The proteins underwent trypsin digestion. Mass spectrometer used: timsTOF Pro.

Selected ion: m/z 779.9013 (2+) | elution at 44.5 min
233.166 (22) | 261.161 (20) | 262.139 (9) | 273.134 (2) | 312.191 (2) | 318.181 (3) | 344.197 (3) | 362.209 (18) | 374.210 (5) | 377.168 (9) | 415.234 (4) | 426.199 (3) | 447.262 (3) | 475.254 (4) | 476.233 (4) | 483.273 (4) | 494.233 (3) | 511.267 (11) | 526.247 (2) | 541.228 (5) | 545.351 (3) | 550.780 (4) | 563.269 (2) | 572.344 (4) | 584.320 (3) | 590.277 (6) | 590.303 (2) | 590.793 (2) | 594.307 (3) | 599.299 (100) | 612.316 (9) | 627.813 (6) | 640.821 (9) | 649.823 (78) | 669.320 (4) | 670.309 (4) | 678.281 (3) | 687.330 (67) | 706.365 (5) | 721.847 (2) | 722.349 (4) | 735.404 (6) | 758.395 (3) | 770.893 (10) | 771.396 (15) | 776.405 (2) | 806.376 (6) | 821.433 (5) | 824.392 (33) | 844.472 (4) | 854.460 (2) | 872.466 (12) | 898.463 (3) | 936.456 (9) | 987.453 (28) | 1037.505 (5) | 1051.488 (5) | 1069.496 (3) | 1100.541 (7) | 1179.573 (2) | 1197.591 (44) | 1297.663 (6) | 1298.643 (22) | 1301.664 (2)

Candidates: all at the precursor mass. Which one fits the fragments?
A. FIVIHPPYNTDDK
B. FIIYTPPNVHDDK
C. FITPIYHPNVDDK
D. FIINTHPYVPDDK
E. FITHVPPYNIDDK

(C)

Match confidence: very high, 99%
Assigned peaks:
mz,ion
599.299,y10^2
649.823,y11^2
687.330,y6
1197.591,y10
824.392,y7
987.453,y8
233.166,a2
1298.643,y11
261.161,b2
362.209,b3
771.396,precursor-17^2
872.466,b7
511.267,int(PIYH)
770.893,precursor-18^2
640.821,b11-17^2
377.168,y3
262.139,y2
1100.541,y9
806.376,y7-18
735.404,b6
590.277,y5
1297.663,b11
706.365,y12^2
541.228,int(PNVDD)
374.210,int(PIY)
844.472,a7
550.780,y9^2
475.254,int(TPIY)
476.233,y4
572.344,b5
669.320,y6-18
670.309,y6-17
426.199,int(PNVD)
344.197,b3-18
494.233,y8^2
590.793,y10-17^2
590.303,y10-18^2
1179.573,y10-18
854.460,b7-18
312.191,int(ITP)